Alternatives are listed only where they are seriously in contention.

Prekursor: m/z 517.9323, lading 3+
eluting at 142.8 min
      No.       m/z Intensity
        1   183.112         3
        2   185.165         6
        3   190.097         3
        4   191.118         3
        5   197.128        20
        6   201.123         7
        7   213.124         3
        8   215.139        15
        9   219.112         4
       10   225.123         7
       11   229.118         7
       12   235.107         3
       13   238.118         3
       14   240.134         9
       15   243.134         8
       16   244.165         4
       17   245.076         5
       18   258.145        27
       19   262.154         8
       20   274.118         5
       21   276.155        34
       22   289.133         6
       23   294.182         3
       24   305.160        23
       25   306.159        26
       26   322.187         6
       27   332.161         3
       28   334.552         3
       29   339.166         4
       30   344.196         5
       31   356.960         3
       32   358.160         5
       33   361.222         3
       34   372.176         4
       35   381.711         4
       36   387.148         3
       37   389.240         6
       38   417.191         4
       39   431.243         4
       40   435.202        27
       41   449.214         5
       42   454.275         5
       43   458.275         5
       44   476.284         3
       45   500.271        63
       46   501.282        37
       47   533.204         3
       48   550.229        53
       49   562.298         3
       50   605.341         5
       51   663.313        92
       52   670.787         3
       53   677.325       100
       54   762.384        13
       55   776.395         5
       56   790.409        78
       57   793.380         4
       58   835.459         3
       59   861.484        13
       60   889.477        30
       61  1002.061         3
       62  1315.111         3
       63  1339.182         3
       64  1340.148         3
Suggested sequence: YREIDLVLDEMR, probability 99%
Molecular formula: C67H110N18O22S | Matched intensity: 60% | Cleavages seen: 8 of 11 | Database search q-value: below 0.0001 | Protein: Bacteriochlorophyllide d C-12(1)-methyltransferase (bchR, Q8KCU0) | Stretches of unproven order: Y1-E3, M11-R12
Assigned peaks: int(ID-CO) at 201.12 | int(EI-CO) at 215.14 | int(EI-H2O) at 225.12 | int(ID) at 229.12 | int(EI) at 243.13 | int(DE) at 245.08 | y2-NH3 at 289.13 | y2 at 306.16 | y5++ at 332.16 | b5++ at 339.17 | int(EID) at 358.16 | y3-H2O at 417.19 | y3 at 435.20 | b3 at 449.21 | y4-NH3 at 533.20 | y4 at 550.23 | b4 at 562.30 | y5 at 663.31 | b5 at 677.33 | y6 at 762.38 | p++ at 776.40 | b6 at 790.41 | a7 at 861.48 | b7 at 889.48

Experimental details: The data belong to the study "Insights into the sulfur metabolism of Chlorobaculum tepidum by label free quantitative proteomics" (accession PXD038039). Material from Chlorobaculum tepidum TLS was analysed. Sample details: material: whole cell lysate; time: 20 hours post incubation. Proteolysis was carried out with trypsin. The fragmentation method was HCD.